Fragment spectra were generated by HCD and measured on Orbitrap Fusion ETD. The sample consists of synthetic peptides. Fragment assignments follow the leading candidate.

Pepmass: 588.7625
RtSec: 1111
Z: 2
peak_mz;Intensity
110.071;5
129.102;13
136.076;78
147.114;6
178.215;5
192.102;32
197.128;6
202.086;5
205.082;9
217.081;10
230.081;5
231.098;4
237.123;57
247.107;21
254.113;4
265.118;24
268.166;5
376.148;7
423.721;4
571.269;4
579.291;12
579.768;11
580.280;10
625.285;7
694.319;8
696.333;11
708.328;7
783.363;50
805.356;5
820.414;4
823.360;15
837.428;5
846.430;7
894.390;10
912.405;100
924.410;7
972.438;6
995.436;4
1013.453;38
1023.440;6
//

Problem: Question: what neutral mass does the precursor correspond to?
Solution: 1175.510 Da [(m/z − 1.00728) × 2].

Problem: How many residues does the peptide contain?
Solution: Number of residues: 10.

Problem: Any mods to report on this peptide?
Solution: Modifications to report: none.

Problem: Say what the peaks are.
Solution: 912.405 [y8], 136.076 [Imm-Y], 237.123 [a2], 783.363 [y7], 1013.453 [y9], 265.118 [b2], 247.107 [b2-H2O], 696.333 [y6], 894.390 [y8-H2O], 217.081 [internal ES], 205.082 [y2], 376.148 [b3-H2O], 708.328 [b6], 972.438 [b8], 231.098 [internal TE], 995.436 [y9-H2O]

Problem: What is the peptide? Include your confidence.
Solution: YTESARYTDA - 99%

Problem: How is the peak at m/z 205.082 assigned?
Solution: m/z 205.082, ion y2, the last 2 residues (DA), charge 1+.

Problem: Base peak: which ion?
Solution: The annotation at m/z 912.405 is y8, which stands for the last 8 residues (ESARYTDA), charge 1+.

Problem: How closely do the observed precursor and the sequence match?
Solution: The calculated m/z is 588.7620, so the error is +0.8 ppm.